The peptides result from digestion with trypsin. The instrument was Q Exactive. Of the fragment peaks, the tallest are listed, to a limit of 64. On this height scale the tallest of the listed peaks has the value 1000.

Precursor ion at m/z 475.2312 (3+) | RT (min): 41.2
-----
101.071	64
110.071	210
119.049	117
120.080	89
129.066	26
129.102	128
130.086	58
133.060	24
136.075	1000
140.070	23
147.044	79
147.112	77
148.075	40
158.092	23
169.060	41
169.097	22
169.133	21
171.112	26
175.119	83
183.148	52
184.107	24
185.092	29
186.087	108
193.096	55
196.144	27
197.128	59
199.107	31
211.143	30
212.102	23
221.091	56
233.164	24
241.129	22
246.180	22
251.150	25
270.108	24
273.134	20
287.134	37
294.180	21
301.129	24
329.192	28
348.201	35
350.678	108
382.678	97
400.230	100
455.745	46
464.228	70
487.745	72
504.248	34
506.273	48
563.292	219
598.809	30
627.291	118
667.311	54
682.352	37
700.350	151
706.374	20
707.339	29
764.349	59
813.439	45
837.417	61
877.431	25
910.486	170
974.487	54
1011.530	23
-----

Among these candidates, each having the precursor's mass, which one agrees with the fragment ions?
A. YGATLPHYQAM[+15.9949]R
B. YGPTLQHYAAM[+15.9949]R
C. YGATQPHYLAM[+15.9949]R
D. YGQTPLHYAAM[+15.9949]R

D.

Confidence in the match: confident
Ion assignments: {"y1": 175.119, "y4": 464.228, "y5": 627.291, "y6": 764.349, "y6^2": 382.678, "y7": 877.431, "y8": 974.487, "y8^2": 487.745, "b2": 221.091, "y1-NH3": 158.092, "y3-CH4SO": 329.192, "y4-CH4SO": 400.230, "y5-CH4SO": 563.292, "y6-CH4SO": 700.350, "y6-CH4SO^2": 350.678, "y7-CH4SO": 813.439, "y8-CH4SO": 910.486, "y8-CH4SO^2": 455.745, "y9-CH4SO": 1011.530, "a2": 193.096, "int. TP-CO": 171.112, "int. PL-CO": 183.148, "int. GQ": 186.087, "int. TP": 199.107, "int. PL": 211.143, "int. LH": 251.150, "int. HY-CO": 273.134, "int. GQT": 287.134, "int. HY": 301.129, "int. PLH": 348.201, "Q immonium": 101.071, "H immonium": 110.071, "Y immonium": 136.075}